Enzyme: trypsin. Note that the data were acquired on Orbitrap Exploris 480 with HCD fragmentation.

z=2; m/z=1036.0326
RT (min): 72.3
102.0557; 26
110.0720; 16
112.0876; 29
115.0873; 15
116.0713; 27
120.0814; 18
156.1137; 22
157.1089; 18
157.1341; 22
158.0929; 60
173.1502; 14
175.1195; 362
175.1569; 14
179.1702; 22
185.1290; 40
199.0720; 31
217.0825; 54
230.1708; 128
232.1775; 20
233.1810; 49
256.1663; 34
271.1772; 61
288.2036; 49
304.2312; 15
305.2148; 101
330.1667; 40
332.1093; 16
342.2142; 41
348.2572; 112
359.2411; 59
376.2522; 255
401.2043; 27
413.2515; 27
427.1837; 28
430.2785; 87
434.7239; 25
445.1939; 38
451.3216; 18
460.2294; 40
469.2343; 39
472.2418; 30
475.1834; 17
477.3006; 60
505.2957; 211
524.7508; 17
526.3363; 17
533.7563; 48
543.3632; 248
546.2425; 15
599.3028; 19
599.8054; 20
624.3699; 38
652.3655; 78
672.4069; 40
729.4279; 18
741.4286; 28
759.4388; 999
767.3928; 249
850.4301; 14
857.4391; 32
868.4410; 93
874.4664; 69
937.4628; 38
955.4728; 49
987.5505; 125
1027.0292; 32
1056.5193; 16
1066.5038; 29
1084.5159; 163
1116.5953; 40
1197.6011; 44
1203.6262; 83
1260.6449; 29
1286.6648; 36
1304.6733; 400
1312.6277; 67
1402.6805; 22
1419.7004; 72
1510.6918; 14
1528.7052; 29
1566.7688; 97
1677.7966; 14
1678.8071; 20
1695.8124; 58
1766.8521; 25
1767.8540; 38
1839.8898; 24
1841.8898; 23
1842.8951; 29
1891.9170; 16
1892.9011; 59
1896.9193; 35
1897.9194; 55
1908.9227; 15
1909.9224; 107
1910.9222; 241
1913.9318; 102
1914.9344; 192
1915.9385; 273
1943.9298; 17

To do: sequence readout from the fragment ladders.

Precursor m/z 1036.0326, charge 2+, neutral mass 2070.051 Da.

y series read C-terminus first; origin at water plus a proton (19.018):
y1 175.1195: +156.1017 = R
y2 288.2036: +113.0841 = L/I
y3 359.2411: +71.0375 = A
y4 430.2785: +71.0374 = A
y5 543.3632: +113.0847 = L/I
y6 672.4069: +129.0437 = E
y7 759.4388: +87.0319 = S
y8 874.4664: +115.0276 = D
y9 987.5505: +113.0841 = L/I
y10 1116.5953: +129.0448 = E
y11 1203.6262: +87.0309 = S
y12 1304.6733: +101.0471 = T
y13 1419.7004: +115.0271 = D
y14 1566.7688: +147.0684 = F
y15 1695.8124: +129.0436 = E
Subtract the last y ion from the whole peptide (MH+): 375.25 = A with the terminal +304.21

The b ladder begins at 1.007 (a proton) and is read from the N-terminus:
b1 376.2522: +375.2449 = A with the terminal +304.21
b2 505.2957: +129.0435 = E
b3 652.3655: +147.0698 = F
b4 767.3928: +115.0273 = D
b5 868.4410: +101.0482 = T
b6 955.4728: +87.0318 = S
b7 1084.5159: +129.0431 = E
b8 1197.6011: +113.0852 = L/I
b9 1312.6277: +115.0266 = D
b11 1528.7052: +216.0775 = possibly C + L/I, or D + T, or E + S

Match = [TMTpro]-AEFDTSEIDSEIAALR, mass (calc.) = 2070.044 Da. The mass differences alone cannot distinguish L from I.

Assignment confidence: confident
Interpreted peaks:
  102.0557 Imm-E
  112.0876 Imm-R-NH3
  120.0814 Imm-F
  157.1089 y1-H2O
  157.1341 IA-CO internal
  158.0929 y1-NH3
  175.1195 y1
  185.1290 IA internal
  199.0720 DT-H2O internal
  217.0825 DT internal
  256.1663 IAA internal
  271.1772 y2-NH3
  288.2036 y2
  305.2148 intact tag
  330.1667 SEI internal
  332.1093 DSE internal
  342.2142 y3-NH3
  348.2572 a1
  359.2411 y3
  376.2522 b1
  401.2043 SEIA internal
  413.2515 y4-NH3
  430.2785 y4
  445.1939 SEID internal
  477.3006 a2
  505.2957 b2
  526.3363 y5-NH3
  543.3632 y5
  624.3699 a3
  652.3655 b3
  672.4069 y6
  741.4286 y7-H2O
  759.4388 y7
  767.3928 b4
  850.4301 b5-H2O
  857.4391 y8-NH3
  868.4410 b5
  874.4664 y8
  937.4628 b6-H2O
  955.4728 b6
  987.5505 y9
  1027.0292 prec-H2O^2
  1056.5193 a7
  1066.5038 b7-H2O
  1084.5159 b7
  1116.5953 y10
  1197.6011 b8
  1203.6262 y11
  1286.6648 y12-H2O
  1304.6733 y12
  1312.6277 b9
  1402.6805 y13-NH3
  1419.7004 y13
  1510.6918 b11-H2O
  1528.7052 b11
  1566.7688 y14
  1677.7966 y15-H2O
  1678.8071 y15-H2O 13C
  1695.8124 y15